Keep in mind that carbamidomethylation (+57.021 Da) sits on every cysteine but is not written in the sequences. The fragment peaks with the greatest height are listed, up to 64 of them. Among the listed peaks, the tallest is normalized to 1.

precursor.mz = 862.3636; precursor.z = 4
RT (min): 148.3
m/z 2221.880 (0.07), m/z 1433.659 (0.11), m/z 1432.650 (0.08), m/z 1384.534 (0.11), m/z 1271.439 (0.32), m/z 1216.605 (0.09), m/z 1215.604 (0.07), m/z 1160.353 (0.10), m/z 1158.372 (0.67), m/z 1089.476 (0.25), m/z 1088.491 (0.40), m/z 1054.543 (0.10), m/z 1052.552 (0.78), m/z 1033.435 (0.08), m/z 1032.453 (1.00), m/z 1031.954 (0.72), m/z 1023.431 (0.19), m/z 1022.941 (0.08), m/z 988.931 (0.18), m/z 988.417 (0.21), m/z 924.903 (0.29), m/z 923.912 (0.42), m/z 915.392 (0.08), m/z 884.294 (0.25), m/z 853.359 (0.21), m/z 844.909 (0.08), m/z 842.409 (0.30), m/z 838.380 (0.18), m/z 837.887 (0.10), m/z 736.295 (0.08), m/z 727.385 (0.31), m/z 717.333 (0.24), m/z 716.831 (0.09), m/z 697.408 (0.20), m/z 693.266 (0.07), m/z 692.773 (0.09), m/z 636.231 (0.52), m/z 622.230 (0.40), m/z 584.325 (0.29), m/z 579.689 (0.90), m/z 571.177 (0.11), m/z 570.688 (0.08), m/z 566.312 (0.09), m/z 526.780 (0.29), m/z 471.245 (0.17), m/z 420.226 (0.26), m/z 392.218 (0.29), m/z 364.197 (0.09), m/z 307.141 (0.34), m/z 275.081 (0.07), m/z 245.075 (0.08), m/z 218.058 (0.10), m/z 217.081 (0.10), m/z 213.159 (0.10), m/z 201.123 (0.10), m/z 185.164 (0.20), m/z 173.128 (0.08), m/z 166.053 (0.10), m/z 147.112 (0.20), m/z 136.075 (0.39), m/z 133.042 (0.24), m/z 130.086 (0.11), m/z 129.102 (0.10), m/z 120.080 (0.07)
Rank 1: CYRCEDCGGLLSEGDNQGCYPLDGHILCK
Est. probability: 0.99
Calculated mass: 3445.4254 Da
Error: -0.0 ppm
Share of listed intensity explained: 77%
Backbone bonds with an ion: 15 of 28
Protein's organism: Homo sapiens
Residues whose order the peaks leave open: C1-D6, C7-G9, G14-D15, N16-Q17, G18-C19, P21-L22, G24-I26
Interpreted peaks: 147.112 is y1, 307.141 is y2, 420.226 is y3, 727.385 is y6, 364.197 is y6^2, 842.409 is y7, 1052.552 is y9, 526.780 is y9^2, 1215.604 is y10, 1432.650 is y12, 716.831 is y12^2, 837.887 is y14^2, 923.912 is y16^2, 988.417 is y17^2, 1031.954 is y18^2, 1088.491 is y19^2, 884.294 is b6, 1158.372 is b9, 579.689 is b9^2, 1271.439 is b10, 636.231 is b10^2, 1384.534 is b11, 692.773 is b11^2, 736.295 is b12^2, 129.102 is y1-H2O, 130.086 is y1-NH3, 915.392 is y16-NH3^2, 1022.941 is y18-H2O^2, 1023.431 is y18-NH3^2, 622.230 is b4-H2O, 570.688 is b9-H2O^2, 571.177 is b9-NH3^2, 133.042 is a1, 173.128 is int. LS-CO, 201.123 is int. LS, 217.081 is int. SE, 218.058 is int. CG, 245.075 is int. ED, 275.081 is int. CGG, 136.075 is Y immonium, 1032.453 is y18^2+i, 1216.605 is y10+i, 1433.659 is y12+i

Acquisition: Sample: Homo sapiens. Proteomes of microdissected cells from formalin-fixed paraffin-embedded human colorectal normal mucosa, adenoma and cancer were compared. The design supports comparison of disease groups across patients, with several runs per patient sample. Sample conditions: material: colorectal tissue, microdissected cells (FFPE); clinical group: normal mucosa. Peptide fragmentation: HCD.